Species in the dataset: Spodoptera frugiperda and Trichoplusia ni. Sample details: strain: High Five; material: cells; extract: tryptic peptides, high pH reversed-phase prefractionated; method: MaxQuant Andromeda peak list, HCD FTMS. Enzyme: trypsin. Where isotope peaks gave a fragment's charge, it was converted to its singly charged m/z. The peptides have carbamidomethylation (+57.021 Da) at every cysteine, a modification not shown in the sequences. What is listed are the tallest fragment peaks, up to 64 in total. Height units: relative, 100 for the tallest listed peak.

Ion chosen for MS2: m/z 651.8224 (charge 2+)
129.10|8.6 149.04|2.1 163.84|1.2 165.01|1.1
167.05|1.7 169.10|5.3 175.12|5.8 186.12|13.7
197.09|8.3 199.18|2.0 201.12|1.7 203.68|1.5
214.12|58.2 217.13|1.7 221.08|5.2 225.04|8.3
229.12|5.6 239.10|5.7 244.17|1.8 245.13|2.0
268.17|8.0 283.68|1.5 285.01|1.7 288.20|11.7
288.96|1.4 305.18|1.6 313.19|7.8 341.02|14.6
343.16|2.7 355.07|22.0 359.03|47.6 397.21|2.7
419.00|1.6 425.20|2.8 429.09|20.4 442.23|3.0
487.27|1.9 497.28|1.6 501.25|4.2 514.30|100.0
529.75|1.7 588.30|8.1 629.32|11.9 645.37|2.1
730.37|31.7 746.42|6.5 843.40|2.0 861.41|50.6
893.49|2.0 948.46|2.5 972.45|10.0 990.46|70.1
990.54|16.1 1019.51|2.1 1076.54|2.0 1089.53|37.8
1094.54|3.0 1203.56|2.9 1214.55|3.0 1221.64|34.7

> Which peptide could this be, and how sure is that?
- VNVEMTDPEIR	0.99

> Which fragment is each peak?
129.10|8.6[?] 149.04|2.1[?] 163.84|1.2[?] 165.01|1.1[?]
167.05|1.7[?] 169.10|5.3[?] 175.12|5.8[y1+] 186.12|13.7[a2+]
197.09|8.3[b2-NH3+] 199.18|2.0[?] 201.12|1.7[int VE-CO] 203.68|1.5[?]
214.12|58.2[b2+] 217.13|1.7[?] 221.08|5.2[?] 225.04|8.3[?]
229.12|5.6[int VE] 239.10|5.7[?] 244.17|1.8[?] 245.13|2.0[?]
268.17|8.0[?] 283.68|1.5[?] 285.01|1.7[?] 288.20|11.7[y2+]
288.96|1.4[?] 305.18|1.6[?] 313.19|7.8[b3+] 341.02|14.6[?]
343.16|2.7[int NVE] 355.07|22.0[?] 359.03|47.6[?] 397.21|2.7[?]
419.00|1.6[?] 425.20|2.8[b4-NH3+] 429.09|20.4[?] 442.23|3.0[b4+]
487.27|1.9[?] 497.28|1.6[y4-NH3+] 501.25|4.2[?] 514.30|100.0[y4+]
529.75|1.7[?] 588.30|8.1[?] 629.32|11.9[y5+] 645.37|2.1[?]
730.37|31.7[y6+] 746.42|6.5[?] 843.40|2.0[y7-H2O+] 861.41|50.6[y7+]
893.49|2.0[?] 948.46|2.5[?] 972.45|10.0[y8-H2O+] 990.46|70.1[y8+]
990.54|16.1[?] 1019.51|2.1[?] 1076.54|2.0[?] 1089.53|37.8[y9+]
1094.54|3.0[?] 1203.56|2.9[y10+] 1214.55|3.0[?] 1221.64|34.7[?]